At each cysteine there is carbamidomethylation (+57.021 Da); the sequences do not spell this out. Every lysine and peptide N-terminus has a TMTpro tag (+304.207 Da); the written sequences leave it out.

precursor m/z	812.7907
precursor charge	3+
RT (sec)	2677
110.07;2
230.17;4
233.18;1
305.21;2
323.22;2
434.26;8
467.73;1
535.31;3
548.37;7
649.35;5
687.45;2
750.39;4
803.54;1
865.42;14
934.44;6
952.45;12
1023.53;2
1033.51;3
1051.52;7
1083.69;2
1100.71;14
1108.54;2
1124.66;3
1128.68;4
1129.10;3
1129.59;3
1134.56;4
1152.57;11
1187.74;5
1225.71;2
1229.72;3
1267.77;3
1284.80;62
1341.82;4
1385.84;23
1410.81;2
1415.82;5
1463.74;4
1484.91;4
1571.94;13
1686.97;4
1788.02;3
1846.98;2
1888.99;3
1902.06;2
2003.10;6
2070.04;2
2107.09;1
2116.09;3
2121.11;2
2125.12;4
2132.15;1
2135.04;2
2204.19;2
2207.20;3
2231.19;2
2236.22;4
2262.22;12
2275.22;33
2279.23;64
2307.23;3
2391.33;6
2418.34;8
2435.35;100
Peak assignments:
ion	m/z
tag ion	305.21
b1	434.26
b2	535.31
y2	548.37
b3	649.35
y3-NH3	687.45
b4	750.39
y4	803.54
b5	865.42
b6-H2O	934.44
b6	952.45
a7	1023.53
b7-H2O	1033.51
b7	1051.52
y7-NH3	1083.69
y7	1100.71
b8-H2O	1134.56
b8	1152.57
y8	1187.74
y9-NH3	1267.77
y9	1284.80
y10	1385.84
y11	1484.91
y12	1571.94
y13	1686.97
y14	1788.02
b15	1888.99
y15	1902.06
y16	2003.10
Proposed peptide: ETNTDSVTPSPTVVRPK
Conf.: 0.99
Formula: C93[13C]14H180N24[15N]4O35
Calculated mass: 2435.3517 Da
Bond coverage: 12 of 16
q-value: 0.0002
Protein: WW and C2 domain containing 1 (Wwc1, A0ABK0L144)
Protein positions: 886-902
Organism: Rattus norvegicus
Measured neutral mass: 2435.350 Da

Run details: The sample under study is from Rattus norvegicus. The sample: material: hippocampus; time: young adult (8 weeks old at start); tmt mix: ethanol gavage and water gavage rats; fraction: 23. The protein sample was treated with trypsin for digestion. The experiment used Q Exactive HF as its mass spectrometer.